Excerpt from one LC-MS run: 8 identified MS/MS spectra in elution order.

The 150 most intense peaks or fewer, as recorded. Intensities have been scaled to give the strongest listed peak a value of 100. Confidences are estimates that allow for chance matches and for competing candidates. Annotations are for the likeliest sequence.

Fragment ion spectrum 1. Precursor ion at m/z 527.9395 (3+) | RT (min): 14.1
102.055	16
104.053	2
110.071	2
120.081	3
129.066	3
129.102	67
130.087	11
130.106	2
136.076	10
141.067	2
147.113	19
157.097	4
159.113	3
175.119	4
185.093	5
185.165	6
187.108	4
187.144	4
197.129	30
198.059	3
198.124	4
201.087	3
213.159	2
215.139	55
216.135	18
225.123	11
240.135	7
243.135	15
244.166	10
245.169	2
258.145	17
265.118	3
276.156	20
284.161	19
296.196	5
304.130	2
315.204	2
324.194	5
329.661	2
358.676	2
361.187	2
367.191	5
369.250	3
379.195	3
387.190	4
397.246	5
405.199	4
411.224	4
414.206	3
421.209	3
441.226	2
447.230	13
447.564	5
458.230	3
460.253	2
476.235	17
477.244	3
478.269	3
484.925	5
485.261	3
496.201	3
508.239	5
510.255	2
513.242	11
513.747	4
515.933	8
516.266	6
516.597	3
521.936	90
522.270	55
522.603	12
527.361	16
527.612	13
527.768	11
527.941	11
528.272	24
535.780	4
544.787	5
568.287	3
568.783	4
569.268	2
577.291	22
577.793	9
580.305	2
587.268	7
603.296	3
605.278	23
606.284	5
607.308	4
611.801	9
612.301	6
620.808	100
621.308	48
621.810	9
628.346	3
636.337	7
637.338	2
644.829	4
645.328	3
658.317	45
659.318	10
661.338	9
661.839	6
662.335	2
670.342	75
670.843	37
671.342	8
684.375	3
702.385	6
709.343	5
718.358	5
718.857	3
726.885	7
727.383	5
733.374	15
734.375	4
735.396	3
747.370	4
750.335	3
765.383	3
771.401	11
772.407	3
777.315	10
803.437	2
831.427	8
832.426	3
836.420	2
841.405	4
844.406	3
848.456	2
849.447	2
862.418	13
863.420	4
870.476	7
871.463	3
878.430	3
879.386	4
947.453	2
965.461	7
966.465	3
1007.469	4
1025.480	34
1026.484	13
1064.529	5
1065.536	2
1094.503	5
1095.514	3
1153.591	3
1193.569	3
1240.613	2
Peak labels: 147.113 y1 +K; 276.156 y2 +E; 405.199 y3 +E; 476.235 y4 +A; 605.278 y5 +E; 733.374 y6 +K; 367.191 y6²⁺; 862.418 y7 +E; 1025.480 y8 +Y; 513.242 y8²⁺; 577.291 y9²⁺ +K; 1240.613 y10 +S; 620.808 y10²⁺; 414.206 y10³⁺; 670.342 y11²⁺ +V; 447.230 y11³⁺; 726.885 y12²⁺ +L; 484.925 y12³⁺; 243.135 b2 +EL; 718.358 b12²⁺; 129.102 y1-H2O; 130.087 y1-NH3; 258.145 y2-H2O; 387.190 y3-H2O; 458.230 y4-H2O; 587.268 y5-H2O; 358.676 y6-NH3²⁺; 844.406 y7-H2O; 1007.469 y8-H2O; 568.287 y9-H2O²⁺; 568.783 y9-NH3²⁺; 611.801 y10-H2O²⁺; 661.338 y11-H2O²⁺; 225.123 b2-H2O; 324.194 b3-H2O; 411.224 b4-H2O; 702.385 b6-H2O; 831.427 b7-H2O; 544.787 b9-H2O²⁺; 580.305 b10-H2O²⁺; 644.829 b11-H2O²⁺; 709.343 b12-H2O²⁺; 102.055 a1; 215.139 a2; 521.936 p-H2O³⁺; 527.941 p³⁺; 159.113 internal VS-CO; 185.165 internal LV-CO; 187.108 internal VS; 198.124 internal SK-H2O; 201.087 internal EA; 213.159 internal LV; 216.135 internal SK; 315.204 internal VSK; 421.209 internal KYE; 478.269 internal VSKY; 508.239 internal SKYE; 136.076 Imm-Y; 130.106 y1-H2O M+1; 447.564 y11³⁺ M+1; 485.261 y12³⁺ M+1; 513.747 y8²⁺ M+1; 522.270 p-H2O³⁺ M+1; 522.603 p-H2O³⁺ M+2; 577.793 y9²⁺ M+1; 606.284 y5 M+1; 612.301 y10-H2O²⁺ M+1; 621.308 y10²⁺ M+1; 621.810 y10²⁺ M+2; 645.328 b11-H2O²⁺ M+1; 661.839 y11-H2O²⁺ M+1; 662.335 y11-H2O²⁺ M+2; 670.843 y11²⁺ M+1; 671.342 y11²⁺ M+2; 718.857 b12²⁺ M+1; 727.383 y12²⁺ M+1; 734.375 y6 M+1; 832.426 b7-H2O M+1; 863.420 y7 M+1; 1026.484 y8 M+1
Candidates:
1) ELVSKYEKEAEEK (99%)
Molecular formula: C69H112N16O26
Species: Methanococcus maripaludis
Neutral mass: 1580.797 Da
Probable co-eluting peptide: SPVIPEEQR (2+), giving 175.119 y1; 185.093 b2; 284.161 b3; 397.246 b4; 658.317 y5; 771.401 y6

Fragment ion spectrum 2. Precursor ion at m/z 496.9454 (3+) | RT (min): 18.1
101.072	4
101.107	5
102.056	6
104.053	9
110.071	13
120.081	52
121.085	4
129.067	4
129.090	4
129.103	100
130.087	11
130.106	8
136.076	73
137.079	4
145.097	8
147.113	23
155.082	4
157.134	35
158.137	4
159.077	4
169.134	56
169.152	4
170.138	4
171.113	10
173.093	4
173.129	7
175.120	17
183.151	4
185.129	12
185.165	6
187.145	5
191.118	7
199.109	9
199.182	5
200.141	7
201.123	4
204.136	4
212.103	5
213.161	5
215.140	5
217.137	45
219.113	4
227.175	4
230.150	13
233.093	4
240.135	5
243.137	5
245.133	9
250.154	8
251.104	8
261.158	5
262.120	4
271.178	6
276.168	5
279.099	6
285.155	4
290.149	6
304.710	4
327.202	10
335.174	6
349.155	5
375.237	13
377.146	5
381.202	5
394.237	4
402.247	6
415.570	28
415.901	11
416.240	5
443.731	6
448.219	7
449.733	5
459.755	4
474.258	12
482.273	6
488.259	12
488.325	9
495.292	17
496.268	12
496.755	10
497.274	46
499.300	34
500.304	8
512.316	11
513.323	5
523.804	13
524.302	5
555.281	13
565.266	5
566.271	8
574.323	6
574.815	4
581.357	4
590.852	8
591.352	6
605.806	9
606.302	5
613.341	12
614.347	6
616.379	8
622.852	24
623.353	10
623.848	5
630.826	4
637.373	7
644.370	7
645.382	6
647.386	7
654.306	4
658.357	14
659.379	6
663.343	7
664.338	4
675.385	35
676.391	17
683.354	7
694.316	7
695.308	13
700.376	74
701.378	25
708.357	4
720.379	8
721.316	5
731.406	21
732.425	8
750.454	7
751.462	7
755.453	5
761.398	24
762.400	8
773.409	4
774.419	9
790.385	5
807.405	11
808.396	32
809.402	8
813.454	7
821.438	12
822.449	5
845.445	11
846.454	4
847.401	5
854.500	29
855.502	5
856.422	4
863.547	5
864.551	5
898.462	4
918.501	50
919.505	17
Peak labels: 147.113 y1 +K; 708.357 y6; 821.438 y7 +L; 918.501 y8 +P; 459.755 y8²⁺; 523.804 y9²⁺ +K; 574.323 y10²⁺ +T; 622.852 y11²⁺ +P; 415.570 y11³⁺; 245.133 b2 +LM; 129.103 y1-H2O; 130.087 y1-NH3; 854.500 y8-CH4SO; 590.852 y11-CH4SO²⁺; 663.343 b12-NH3²⁺; 217.137 a2; 101.107 Imm-K; 102.056 Imm-E; 104.053 Imm-M; 130.106 y1-H2O M+1; 415.901 y11³⁺ M+1; 524.302 y9²⁺ M+1; 591.352 y11-CH4SO²⁺ M+1; 623.353 y11²⁺ M+1; 855.502 y8-CH4SO M+1; 919.505 y8 M+1
Candidates:
1) LMPTKPLVM(+15.99)ESVK (99%)
Molecular formula: C66H117N15O19S2
Species: Methanococcus maripaludis
Neutral mass: 1487.814 Da

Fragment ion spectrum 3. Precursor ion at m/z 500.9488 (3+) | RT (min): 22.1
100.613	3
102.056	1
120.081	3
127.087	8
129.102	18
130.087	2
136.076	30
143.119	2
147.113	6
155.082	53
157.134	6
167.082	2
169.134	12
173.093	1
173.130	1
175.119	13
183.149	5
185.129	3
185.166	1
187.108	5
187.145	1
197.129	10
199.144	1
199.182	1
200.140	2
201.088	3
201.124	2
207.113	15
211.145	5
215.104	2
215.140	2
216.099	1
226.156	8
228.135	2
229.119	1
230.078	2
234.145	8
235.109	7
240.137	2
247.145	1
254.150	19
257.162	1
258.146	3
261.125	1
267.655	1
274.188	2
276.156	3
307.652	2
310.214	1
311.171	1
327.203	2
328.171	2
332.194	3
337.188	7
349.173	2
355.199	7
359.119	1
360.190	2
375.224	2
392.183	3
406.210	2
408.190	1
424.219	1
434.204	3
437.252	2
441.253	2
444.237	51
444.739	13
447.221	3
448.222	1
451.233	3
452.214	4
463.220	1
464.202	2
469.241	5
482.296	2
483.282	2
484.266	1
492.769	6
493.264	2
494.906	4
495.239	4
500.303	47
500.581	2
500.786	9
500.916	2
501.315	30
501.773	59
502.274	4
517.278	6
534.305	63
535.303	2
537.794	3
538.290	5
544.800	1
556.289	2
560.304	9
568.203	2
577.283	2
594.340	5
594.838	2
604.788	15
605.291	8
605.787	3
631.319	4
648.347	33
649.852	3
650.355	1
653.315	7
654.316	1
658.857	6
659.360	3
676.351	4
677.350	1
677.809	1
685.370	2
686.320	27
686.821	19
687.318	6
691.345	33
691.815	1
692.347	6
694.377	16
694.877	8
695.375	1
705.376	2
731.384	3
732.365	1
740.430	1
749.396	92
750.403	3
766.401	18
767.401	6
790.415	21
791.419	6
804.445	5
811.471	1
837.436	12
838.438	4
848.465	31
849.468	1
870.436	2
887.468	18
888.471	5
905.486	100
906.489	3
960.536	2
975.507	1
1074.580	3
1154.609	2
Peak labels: 147.113 y1 +K; 234.145 y2 +S; 349.173 y3 +D; 464.202 y4 +D; 577.283 y5 +I; 676.351 y6 +V; 804.445 y7 +K; 960.536 y9 +GV; 1074.580 y10 +N; 537.794 y10²⁺; 594.340 y11²⁺ +L; 658.857 y12²⁺ +E; 694.377 y13²⁺ +A; 185.129 b2 +IA; 129.102 y1-H2O; 130.087 y1-NH3; 649.852 y12-H2O²⁺; 685.370 y13-H2O²⁺; 157.134 a2; 102.056 Imm-E; 594.838 y11²⁺ M+1; 650.355 y12-H2O²⁺ M+1; 659.360 y12²⁺ M+1; 677.350 y6 M+1; 694.877 y13²⁺ M+1; 695.375 y13²⁺ M+2
Candidates:
1) IAELNGVKVIDDSK (90%)
Molecular formula: C65H113N17O23
Species: Methanococcus maripaludis
Neutral mass: 1499.825 Da
Probable co-eluting peptide: IPVMLDNAK (2+), giving 211.145 b2; 310.214 b3; 332.194 y3; 441.253 b4; 447.221 y4; 560.304 y5; 691.345 y6; 790.415 y7; 887.468 y8

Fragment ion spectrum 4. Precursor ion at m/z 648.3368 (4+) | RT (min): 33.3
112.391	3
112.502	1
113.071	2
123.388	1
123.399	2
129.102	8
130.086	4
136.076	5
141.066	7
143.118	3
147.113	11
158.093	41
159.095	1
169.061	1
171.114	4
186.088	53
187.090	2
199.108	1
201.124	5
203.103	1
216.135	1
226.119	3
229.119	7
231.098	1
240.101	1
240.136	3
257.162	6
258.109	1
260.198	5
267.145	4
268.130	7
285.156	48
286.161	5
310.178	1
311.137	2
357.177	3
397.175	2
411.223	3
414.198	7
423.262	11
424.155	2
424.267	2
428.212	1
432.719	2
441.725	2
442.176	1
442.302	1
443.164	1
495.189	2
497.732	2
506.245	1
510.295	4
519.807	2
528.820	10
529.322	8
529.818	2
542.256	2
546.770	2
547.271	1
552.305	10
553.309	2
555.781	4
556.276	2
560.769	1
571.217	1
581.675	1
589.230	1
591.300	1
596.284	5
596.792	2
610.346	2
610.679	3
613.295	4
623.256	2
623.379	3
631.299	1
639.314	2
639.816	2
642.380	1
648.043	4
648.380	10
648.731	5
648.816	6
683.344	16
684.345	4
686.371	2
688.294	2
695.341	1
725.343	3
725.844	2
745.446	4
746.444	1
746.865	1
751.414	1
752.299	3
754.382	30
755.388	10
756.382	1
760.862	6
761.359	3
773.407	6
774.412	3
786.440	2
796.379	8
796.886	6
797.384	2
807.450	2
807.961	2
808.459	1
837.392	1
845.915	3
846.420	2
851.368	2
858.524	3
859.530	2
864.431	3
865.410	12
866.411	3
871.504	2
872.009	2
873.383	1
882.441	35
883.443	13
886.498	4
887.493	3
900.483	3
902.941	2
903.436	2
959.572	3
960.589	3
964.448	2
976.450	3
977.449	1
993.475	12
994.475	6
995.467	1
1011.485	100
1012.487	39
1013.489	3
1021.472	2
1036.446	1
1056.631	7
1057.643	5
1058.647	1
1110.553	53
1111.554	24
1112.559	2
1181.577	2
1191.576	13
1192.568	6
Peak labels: 147.113 y1 +K; 310.178 y2 +Y; 411.223 y3 +T; 510.295 y4 +V; 623.379 y5 +I; 786.440 y6 +Y; 900.483 y7 +N; 754.382 y13²⁺; 231.098 b2 +TE; 695.341 b6; 725.343 b13²⁺; 760.862 b14²⁺ +A; 796.379 b15²⁺ +A; 845.915 b16²⁺ +V; 902.941 b17²⁺ +N; 129.102 y1-H2O; 130.086 y1-NH3; 203.103 a2; 136.076 Imm-Y; 725.844 b13²⁺ M+1; 761.359 b14²⁺ M+1; 796.886 b15²⁺ M+1; 797.384 b15²⁺ M+2; 846.420 b16²⁺ M+1; 903.436 b17²⁺ M+1
Candidates:
1) TEVDHIIGFAHNDAAVNYIVTYK (90%)
Molecular formula: C118H176N30O36
Species: Methanococcus maripaludis
Neutral mass: 2589.318 Da
Probable co-eluting peptide: NAVEQAMEYIK (2+), giving 186.088 b2; 260.198 y2; 285.156 b3; 414.198 b4; 423.262 y3; 542.256 b5; 552.305 y4; 613.295 b6; 683.344 y5; 873.383 b8; 882.441 y7; 1011.485 y8; 1036.446 b9; 1110.553 y9

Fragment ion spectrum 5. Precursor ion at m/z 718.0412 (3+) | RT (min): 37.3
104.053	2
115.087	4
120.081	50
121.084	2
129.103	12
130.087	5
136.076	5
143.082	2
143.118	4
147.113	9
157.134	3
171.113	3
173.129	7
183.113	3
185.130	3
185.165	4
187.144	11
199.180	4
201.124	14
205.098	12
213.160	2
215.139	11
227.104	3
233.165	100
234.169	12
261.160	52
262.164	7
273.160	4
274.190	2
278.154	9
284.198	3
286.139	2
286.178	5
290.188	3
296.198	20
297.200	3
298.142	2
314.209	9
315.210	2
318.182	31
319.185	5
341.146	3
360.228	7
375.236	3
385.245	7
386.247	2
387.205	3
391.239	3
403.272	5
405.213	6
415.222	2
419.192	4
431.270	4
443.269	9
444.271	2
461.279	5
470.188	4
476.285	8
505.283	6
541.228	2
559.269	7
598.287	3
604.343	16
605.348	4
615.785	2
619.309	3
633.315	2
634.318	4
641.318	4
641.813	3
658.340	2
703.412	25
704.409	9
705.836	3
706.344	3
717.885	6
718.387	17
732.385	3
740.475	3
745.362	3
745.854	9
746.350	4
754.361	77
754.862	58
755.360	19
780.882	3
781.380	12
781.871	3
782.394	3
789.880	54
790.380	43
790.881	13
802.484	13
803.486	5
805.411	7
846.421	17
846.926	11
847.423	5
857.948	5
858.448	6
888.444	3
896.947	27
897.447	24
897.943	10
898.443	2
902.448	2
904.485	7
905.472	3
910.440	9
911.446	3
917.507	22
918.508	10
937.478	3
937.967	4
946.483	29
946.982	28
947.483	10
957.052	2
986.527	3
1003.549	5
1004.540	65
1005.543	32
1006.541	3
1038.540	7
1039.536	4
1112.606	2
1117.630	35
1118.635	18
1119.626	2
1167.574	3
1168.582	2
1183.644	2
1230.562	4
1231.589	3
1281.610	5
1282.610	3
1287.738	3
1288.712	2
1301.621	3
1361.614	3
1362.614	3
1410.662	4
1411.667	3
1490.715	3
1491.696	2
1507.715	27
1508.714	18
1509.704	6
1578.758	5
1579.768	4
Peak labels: 147.113 y1 +K; 278.154 y2 +M; 391.239 y3 +L; 505.283 y4 +N; 634.318 y5 +E; 910.440 y7 +EF; 1038.540 y8 +K; 1167.574 y9 +E; 1281.610 y10 +N; 641.318 y10²⁺; 1410.662 y11 +E; 705.836 y11²⁺; 1507.715 y12 +P; 754.361 y12²⁺; 1578.758 y13 +A; 789.880 y13²⁺; 846.421 y14²⁺ +I; 896.947 y15²⁺ +T; 946.483 y16²⁺ +V; 261.160 b2 +FI; 360.228 b3 +V; 461.279 b4 +T; 129.103 y1-H2O; 130.087 y1-NH3; 745.362 y12-H2O²⁺; 745.854 y12-NH3²⁺; 780.882 y13-H2O²⁺; 888.444 y15-NH3²⁺; 937.478 y16-H2O²⁺; 443.269 b4-H2O; 233.165 a2; 157.134 internal IA-CO; 173.129 internal VT-CO; 183.113 internal VT-H2O; 185.130 internal IA; 185.165 internal IV-CO; 187.144 internal TI-CO; 201.124 internal VT; 213.160 internal IV; 215.139 internal TI; 227.104 internal PE; 286.178 internal TIA; 296.198 internal IVT-H2O; 298.142 internal APE; 314.209 internal IVT; 341.146 internal PEN; 385.245 internal VTIA; 387.205 internal KEF-H2O; 405.213 internal KEF; 470.188 internal PENE; 598.287 internal PENEK; 104.053 Imm-M; 120.081 Imm-F; 121.084 Imm-F M+1; 234.169 a2 M+1; 262.164 b2 M+1; 297.200 internal IVT-H2O M+1; 315.210 internal IVT M+1; 386.247 internal VTIA M+1; 444.271 b4-H2O M+1; 706.344 y11²⁺ M+1; 746.350 y12-NH3²⁺ M+1; 754.862 y12²⁺ M+1; 755.360 y12²⁺ M+2; 790.380 y13²⁺ M+1; 790.881 y13²⁺ M+2; 846.926 y14²⁺ M+1; 847.423 y14²⁺ M+2; 897.447 y15²⁺ M+1; 897.943 y15²⁺ M+2; 898.443 y15²⁺ M+3; 911.446 y7 M+1; 946.982 y16²⁺ M+1; 947.483 y16²⁺ M+2; 1039.536 y8 M+1; 1168.582 y9 M+1; 1282.610 y10 M+1; 1411.667 y11 M+1; 1508.714 y12 M+1; 1579.768 y13 M+1
Candidates:
1) FIVTIAPENEKEFENLMK (99%)
Molecular formula: C98H154N22O30S
Species: Methanococcus maripaludis
Neutral mass: 2151.102 Da

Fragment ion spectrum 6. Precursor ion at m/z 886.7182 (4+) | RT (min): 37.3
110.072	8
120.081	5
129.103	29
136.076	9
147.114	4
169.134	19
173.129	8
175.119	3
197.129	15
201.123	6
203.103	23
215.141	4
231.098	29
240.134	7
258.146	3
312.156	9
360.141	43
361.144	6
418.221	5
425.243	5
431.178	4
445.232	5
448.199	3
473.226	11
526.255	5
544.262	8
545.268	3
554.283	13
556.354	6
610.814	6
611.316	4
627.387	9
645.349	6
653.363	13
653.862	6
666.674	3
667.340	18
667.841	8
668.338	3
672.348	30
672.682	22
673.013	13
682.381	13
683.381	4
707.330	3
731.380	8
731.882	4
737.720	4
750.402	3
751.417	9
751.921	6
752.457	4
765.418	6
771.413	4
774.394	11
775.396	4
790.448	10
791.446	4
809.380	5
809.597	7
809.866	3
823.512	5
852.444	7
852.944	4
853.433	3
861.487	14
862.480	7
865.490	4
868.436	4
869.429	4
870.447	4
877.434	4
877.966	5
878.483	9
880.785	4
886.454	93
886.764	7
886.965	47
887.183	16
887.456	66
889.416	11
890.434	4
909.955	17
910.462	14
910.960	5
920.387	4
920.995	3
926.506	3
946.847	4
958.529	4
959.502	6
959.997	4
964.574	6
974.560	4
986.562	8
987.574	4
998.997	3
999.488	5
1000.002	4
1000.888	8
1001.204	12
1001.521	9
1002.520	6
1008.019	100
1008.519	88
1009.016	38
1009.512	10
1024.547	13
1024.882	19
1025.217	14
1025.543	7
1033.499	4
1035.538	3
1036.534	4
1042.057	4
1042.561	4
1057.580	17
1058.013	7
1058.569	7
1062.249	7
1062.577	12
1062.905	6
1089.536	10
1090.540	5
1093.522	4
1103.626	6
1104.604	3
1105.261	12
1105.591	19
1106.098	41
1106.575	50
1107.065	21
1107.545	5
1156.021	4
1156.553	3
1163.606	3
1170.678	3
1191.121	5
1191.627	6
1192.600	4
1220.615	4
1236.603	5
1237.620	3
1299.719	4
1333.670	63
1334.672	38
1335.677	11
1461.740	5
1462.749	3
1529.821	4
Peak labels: 175.119 y1 +R; 418.221 y3 +WG; 645.349 y5 +NL; 774.394 y6 +E; 889.416 y7 +D; 1089.536 y9 +SI; 1236.603 y10 +F; 1333.670 y11 +P; 667.340 y11²⁺; 1461.740 y12 +K; 731.380 y12²⁺; 852.444 y14²⁺ +LE; 909.955 y15²⁺ +D; 959.502 y16²⁺ +V; 1008.019 y17²⁺ +P; 672.348 y17³⁺; 737.720 y19³⁺ +PV; 1191.121 y21²⁺ +GI; 1024.547 y27³⁺; 1062.249 y28³⁺ +I; 1105.261 y29³⁺ +E; 231.098 b2 +TE; 360.141 b3 +E; 473.226 b4 +I; 544.262 b5 +A; 707.330 b6 +Y; 1163.606 b10; 1220.615 b11 +G; 610.814 b11²⁺; 445.232 b12³⁺ +I; 1529.821 b14 +PV; 765.418 b14²⁺; 920.995 b17²⁺ +PVD; 1042.057 b19²⁺ +LE; 1106.098 b20²⁺ +K; 998.997 y17-H2O²⁺; 526.255 b5-H2O; 203.103 a2; 169.134 internal PV-CO; 173.129 internal SI-CO; 197.129 internal PV; 201.123 internal SI; 240.134 internal KE-H2O; 258.146 internal KE; 312.156 internal PVD; 425.243 internal PVDL; 554.283 internal PVDLE; 682.381 internal PVDLEK; 120.081 Imm-F; 136.076 Imm-Y; 361.144 b3 M+1; 545.268 b5 M+1; 611.316 b11²⁺ M+1; 667.841 y11²⁺ M+1; 668.338 y11²⁺ M+2; 672.682 y17³⁺ M+1; 673.013 y17³⁺ M+2; 683.381 internal PVDLEK M+1; 731.882 y12²⁺ M+1; 775.396 y6 M+1; 852.944 y14²⁺ M+1; 910.462 y15²⁺ M+1; 910.960 y15²⁺ M+2; 959.997 y16²⁺ M+1; 1008.519 y17²⁺ M+1; 1009.016 y17²⁺ M+2; 1009.512 y17²⁺ M+3; 1024.882 y27³⁺ M+1; 1025.217 y27³⁺ M+2; 1025.543 y27³⁺ M+3; 1042.561 b19²⁺ M+1; 1062.577 y28³⁺ M+1; 1062.905 y28³⁺ M+2; 1090.540 y9 M+1; 1105.591 y29³⁺ M+1; 1191.627 y21²⁺ M+1; 1334.672 y11 M+1; 1335.677 y11 M+2; 1462.749 y12 M+1
Candidates:
1) TEEIAYAKEKGIPVPVDLEKPFSIDENLWGR (99%)
Molecular formula: C162H251N39O50
Species: Methanococcus maripaludis
Neutral mass: 3542.844 Da

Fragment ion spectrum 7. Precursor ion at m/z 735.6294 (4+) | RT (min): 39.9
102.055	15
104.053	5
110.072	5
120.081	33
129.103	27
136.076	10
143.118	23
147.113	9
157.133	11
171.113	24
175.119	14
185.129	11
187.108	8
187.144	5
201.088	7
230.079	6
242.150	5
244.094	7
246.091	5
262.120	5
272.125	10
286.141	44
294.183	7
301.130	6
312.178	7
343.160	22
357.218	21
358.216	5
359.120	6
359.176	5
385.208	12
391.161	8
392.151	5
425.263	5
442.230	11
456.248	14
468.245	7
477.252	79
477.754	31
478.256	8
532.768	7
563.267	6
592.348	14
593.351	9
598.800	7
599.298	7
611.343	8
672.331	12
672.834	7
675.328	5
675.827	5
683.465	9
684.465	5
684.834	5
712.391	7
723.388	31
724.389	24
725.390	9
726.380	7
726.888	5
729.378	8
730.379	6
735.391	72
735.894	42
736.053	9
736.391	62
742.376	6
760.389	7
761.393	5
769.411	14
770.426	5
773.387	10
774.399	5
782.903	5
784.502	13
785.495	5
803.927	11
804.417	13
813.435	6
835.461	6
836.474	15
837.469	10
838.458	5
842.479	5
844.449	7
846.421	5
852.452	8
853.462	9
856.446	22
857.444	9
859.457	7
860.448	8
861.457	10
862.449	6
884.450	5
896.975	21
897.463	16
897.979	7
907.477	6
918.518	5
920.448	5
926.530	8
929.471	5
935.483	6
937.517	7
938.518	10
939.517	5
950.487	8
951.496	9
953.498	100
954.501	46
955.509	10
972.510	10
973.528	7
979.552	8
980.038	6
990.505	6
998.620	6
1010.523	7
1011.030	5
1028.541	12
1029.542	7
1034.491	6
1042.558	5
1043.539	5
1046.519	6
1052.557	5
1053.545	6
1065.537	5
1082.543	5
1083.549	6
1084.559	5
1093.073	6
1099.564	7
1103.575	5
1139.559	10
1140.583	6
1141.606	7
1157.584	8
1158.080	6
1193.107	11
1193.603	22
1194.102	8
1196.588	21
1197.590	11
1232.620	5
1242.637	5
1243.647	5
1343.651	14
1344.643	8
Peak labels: 175.119 y1 +R; 312.178 y2 +H; 425.263 y3 +I; 611.343 y4 +W; 712.391 y5 +T; 769.411 y6 +G; 856.446 y7 +S; 953.498 y8 +P; 477.252 y8²⁺; 1082.543 y9 +E; 1139.559 y10 +G; 1196.588 y11 +G; 598.800 y11²⁺; 1343.651 y12 +F; 672.331 y12²⁺; 907.477 y17²⁺; 1028.541 y19²⁺ +LE; 1093.073 y20²⁺ +E; 1157.584 y21²⁺ +E; 1193.107 y22²⁺ +A; 1242.637 y23²⁺ +V; 171.113 b2 +IG; 286.141 b3 +D; 385.208 b4 +V; 456.248 b5 +A; 884.450 b9; 935.483 y8-H2O; 468.245 y8-H2O²⁺; 532.768 y9-H2O²⁺; 143.118 a2; 157.133 internal AI-CO; 185.129 internal AI; 201.088 internal AE; 242.150 internal AVA; 244.094 internal GGE; 262.120 internal FGG; 272.125 internal GDV; 343.160 internal GDVA; 391.161 internal FGGE; 102.055 Imm-E; 110.072 Imm-H; 120.081 Imm-F; 477.754 y8²⁺ M+1; 478.256 y8²⁺ M+2; 599.298 y11²⁺ M+1; 672.834 y12²⁺ M+1; 857.444 y7 M+1; 954.501 y8 M+1; 955.509 y8 M+2; 1083.549 y9 M+1; 1084.559 y9 M+2; 1158.080 y21²⁺ M+1; 1193.603 y22²⁺ M+1; 1194.102 y22²⁺ M+2; 1197.590 y11 M+1; 1344.643 y12 M+1
Candidates:
1) IGDVAVAEELEKTGAIFGGEPSGTWIHR (99%)
Molecular formula: C131H203N35O42
Species: Methanococcus maripaludis
Neutral mass: 2938.488 Da

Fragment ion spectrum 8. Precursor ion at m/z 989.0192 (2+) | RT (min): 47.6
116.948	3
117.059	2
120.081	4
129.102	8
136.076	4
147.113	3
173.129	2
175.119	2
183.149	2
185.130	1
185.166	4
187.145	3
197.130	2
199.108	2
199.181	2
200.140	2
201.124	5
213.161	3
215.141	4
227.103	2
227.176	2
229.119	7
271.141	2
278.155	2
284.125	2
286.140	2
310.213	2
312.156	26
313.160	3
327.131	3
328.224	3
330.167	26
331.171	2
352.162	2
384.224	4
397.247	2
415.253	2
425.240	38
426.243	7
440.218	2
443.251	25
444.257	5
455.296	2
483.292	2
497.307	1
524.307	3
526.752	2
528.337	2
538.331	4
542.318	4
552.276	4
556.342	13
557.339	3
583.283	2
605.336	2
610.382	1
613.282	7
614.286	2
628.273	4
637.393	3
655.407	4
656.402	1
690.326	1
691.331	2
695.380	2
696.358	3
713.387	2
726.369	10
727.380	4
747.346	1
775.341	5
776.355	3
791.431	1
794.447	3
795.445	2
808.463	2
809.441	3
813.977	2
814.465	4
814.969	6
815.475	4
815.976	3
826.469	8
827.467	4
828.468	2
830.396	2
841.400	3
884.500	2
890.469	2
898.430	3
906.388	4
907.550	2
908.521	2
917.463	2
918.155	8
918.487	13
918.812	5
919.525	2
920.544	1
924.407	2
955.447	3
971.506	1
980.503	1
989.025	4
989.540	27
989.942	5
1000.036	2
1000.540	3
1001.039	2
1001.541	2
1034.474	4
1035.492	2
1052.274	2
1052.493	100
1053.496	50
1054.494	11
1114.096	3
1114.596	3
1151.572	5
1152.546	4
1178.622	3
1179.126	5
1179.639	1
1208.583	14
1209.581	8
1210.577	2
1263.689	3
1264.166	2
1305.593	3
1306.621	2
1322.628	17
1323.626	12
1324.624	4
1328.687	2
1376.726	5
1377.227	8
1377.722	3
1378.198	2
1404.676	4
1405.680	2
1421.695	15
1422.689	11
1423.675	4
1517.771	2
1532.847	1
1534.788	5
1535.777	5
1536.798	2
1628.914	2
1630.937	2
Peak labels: 147.113 y1 +K; 278.155 y2 +M; 613.282 y5 +GMF; 726.369 y6 +L; 841.400 y7 +D; 955.447 y9 +GG; 1052.493 y10 +P; 526.752 y10²⁺; 1151.572 y11 +V; 1208.583 y12 +G; 1322.628 y13 +N; 1421.695 y14 +V; 1534.788 y15 +I; 229.119 b2 +DL; 330.167 b3 +T; 443.251 b4 +I; 556.342 b5 +I; 655.407 b6 +V; 826.469 b8 +NG; 129.102 y1-H2O; 1034.474 y10-H2O; 1305.593 y13-NH3; 1404.676 y14-NH3; 312.156 b3-H2O; 425.240 b4-H2O; 538.331 b5-H2O; 637.393 b6-H2O; 808.463 b8-H2O; 809.441 b8-NH3; 908.521 b9-NH3; 201.124 a2; 415.253 a4; 528.337 a5; 980.503 p-NH3²⁺; 185.166 internal IV-CO; 187.145 internal LT-CO; 197.130 internal VP; 199.181 internal II-CO; 213.161 internal IV; 215.141 internal LT; 227.176 internal II; 271.141 internal VNG; 286.140 internal GDL; 310.213 internal LTI-H2O; 327.131 internal PGGD; 328.224 internal LTI; 384.224 internal IVNG; 440.218 internal PGGDL; 120.081 Imm-F; 313.160 b3-H2O M+1; 331.171 b3 M+1; 426.243 b4-H2O M+1; 444.257 b4 M+1; 614.286 y5 M+1; 827.467 b8 M+1; 828.468 b8 M+2; 1053.496 y10 M+1; 1054.494 y10 M+2; 1209.581 y12 M+1; 1210.577 y12 M+2; 1323.626 y13 M+1; 1324.624 y13 M+2; 1405.680 y14-NH3 M+1; 1422.689 y14 M+1
Candidates:
1) DLTIIVNGVPGGDLGMFMK (99%)
Molecular formula: C88H145N21O26S2
Species: Methanococcus maripaludis
Neutral mass: 1976.024 Da

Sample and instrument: The study's record names Nitratidesulfovibrio vulgaris str. Hildenborough and Methanococcus maripaludis S2. Experimental condition: treatment: monoculture; material: whole cells; medium: CCMA medium, anaerobic, 37 °C; time: stationary phase. Digestion protease: trypsin. Run on Orbitrap Exploris 480, fragmented with HCD.